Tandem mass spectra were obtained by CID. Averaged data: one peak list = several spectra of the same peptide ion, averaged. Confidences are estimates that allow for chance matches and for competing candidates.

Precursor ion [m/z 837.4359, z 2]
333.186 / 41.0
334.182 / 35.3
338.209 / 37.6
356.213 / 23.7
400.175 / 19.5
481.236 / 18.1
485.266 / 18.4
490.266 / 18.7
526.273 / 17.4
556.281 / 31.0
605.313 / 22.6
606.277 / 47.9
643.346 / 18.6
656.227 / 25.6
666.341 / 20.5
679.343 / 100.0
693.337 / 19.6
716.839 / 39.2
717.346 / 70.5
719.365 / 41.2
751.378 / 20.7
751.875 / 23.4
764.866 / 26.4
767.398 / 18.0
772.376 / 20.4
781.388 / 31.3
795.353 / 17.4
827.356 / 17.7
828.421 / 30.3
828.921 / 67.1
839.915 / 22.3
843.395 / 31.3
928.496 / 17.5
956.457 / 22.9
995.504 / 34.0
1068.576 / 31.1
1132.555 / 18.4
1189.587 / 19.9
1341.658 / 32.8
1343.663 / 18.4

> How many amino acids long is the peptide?
It has 14 residues.

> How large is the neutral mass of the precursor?
It comes to 1672.857 Da, via (m/z − 1.00728) × 2.

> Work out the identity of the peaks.
333.186	y2 +WK
606.277	y5 +ASD
719.365	y6 +I
995.504	y8 +YI
1132.555	y9 +H
1189.587	y10 +G
716.839	y12(2+) +NE
485.266	b4
679.343	b6 +GH
1068.576	b9 +YII
1341.658	b12 +ASD
772.376	y13-NH3(2+)
338.209	b3-H2O
526.273	b9-NH3(2+)
605.313	b11-NH3(2+)
828.421	prec-H2O(2+)
828.921	prec-NH3(2+)

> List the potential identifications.
LKNEGHYIIASDWK (confident)